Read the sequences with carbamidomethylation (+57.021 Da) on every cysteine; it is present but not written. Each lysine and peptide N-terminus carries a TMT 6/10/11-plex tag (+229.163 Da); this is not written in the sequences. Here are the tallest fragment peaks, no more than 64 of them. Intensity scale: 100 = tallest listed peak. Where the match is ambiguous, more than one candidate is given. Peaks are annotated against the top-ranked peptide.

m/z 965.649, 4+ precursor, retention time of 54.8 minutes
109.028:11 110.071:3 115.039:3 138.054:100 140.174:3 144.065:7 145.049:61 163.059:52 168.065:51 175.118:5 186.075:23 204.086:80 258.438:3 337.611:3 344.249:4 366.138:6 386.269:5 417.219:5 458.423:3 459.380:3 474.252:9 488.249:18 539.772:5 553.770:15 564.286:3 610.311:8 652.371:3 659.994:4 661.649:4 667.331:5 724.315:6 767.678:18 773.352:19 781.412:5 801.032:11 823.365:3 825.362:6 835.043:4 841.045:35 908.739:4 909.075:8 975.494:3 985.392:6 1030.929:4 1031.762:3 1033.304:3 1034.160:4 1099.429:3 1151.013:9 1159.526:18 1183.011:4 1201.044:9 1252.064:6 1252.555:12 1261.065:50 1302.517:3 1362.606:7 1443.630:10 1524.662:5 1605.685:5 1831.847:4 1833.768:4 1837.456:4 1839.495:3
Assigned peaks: 175.118 = y1+; 417.219 = y4+; 564.286 = y5+; 724.315 = y6+; 825.362 = y7+; 985.392 = y8+; 1099.429 = y9+; 386.269 = b1+; 652.371 = b3+; 781.412 = b4+; 975.494 = b6+; 488.249 = b6++; 553.770 = b7++; 610.311 = b8++; 667.331 = b9++; 138.054 = HexNAc fragment oxonium; 144.065 = HexNAc fragment oxonium; 168.065 = HexNAc-2H2O oxonium; 186.075 = HexNAc-H2O oxonium; 204.086 = HexNAc oxonium; 366.138 = HexHexNAc oxonium; 773.352 = Y0+++; 841.045 = Y1+++; 908.739 = Y2+++; 1159.526 = Y0++; 1261.065 = Y1++; 1362.606 = Y2++; 1443.630 = Y3++; 1524.662 = Y4++; 1605.685 = Y5++; 110.071 = imm H; 909.075 = Y2+++ 13C
Top candidate: RHEEGHMLN[+1540.5285]CTCFGQGR selected as M+1 - strong
Molecular formula: C149[13C]4H245N34[15N]O74S3; Theoretical neutral mass: 3857.5751 Da; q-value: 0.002; From protein: Fibronectin (Fn1, P11276); Order taken from the database: H2-E3, G5-H6, G14-G16

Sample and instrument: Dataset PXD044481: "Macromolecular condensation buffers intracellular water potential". Derived from Mus musculus. Recorded for this sample: material: primary lung fibroblasts; tmt channels: control, hypoosmotic, hyperosmotic, low temperature, high temperature (duplicates) mixed in one run. Digested with trypsin. Fragmentation: HCD; instrument: Q Exactive.